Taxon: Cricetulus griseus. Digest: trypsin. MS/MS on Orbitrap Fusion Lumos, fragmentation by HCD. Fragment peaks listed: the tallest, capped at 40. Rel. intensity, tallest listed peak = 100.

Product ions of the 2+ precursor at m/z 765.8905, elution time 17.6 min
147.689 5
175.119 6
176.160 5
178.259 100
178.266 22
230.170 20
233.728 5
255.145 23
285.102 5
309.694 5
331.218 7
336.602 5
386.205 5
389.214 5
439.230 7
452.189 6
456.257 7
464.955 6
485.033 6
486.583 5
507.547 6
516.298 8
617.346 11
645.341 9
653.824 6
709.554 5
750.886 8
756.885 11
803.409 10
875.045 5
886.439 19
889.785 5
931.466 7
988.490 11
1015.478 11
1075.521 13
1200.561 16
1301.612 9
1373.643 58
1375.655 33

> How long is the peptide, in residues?
Its length is 13 residues.

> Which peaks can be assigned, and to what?
175.119 [y(1)] | 230.170 [intact tag] | 255.145 [y(2)-NH3] | 331.218 [b(1)] | 439.230 [y(4)-NH3] | 456.257 [y(4)] | 516.298 [b(3)] | 617.346 [a(4)] | 645.341 [b(4)] | 756.885 [parent-H2O^2] | 803.409 [b(6)] | 886.439 [y(9)] | 931.466 [b(7)] | 988.490 [b(8)] | 1015.478 [y(10)] | 1075.521 [b(9)] | 1200.561 [y(12)]

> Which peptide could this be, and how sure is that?
[TMT6plex]-TGQEGTQGSPSPR (99%)